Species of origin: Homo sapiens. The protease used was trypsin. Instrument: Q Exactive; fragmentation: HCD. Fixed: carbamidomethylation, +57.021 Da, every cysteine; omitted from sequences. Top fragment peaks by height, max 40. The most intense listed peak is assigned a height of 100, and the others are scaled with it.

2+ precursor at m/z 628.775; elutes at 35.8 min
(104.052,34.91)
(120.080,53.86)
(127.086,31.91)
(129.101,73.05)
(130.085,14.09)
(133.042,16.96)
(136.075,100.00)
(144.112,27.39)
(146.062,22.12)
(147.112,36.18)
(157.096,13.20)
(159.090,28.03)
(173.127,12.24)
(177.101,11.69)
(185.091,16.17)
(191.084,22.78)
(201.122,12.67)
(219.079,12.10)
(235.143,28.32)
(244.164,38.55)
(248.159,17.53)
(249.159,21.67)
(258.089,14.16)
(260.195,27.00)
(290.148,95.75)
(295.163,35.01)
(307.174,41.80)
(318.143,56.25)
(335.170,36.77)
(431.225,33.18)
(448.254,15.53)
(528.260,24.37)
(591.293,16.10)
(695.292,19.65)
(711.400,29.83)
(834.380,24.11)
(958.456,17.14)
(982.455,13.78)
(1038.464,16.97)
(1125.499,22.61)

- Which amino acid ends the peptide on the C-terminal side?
  Lysine, written K.

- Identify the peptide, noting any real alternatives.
  MSGFNETDDLK [0.99]

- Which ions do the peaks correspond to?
  y1-H2O: 129.101
imm F: 120.080
y1: 147.112
imm M: 104.052
y2: 260.195
y7: 834.380
a2: 191.084
y10: 1125.499
y9: 1038.464
y5: 591.293
b3-H2O: 258.089
y1-NH3: 130.085
b2: 219.079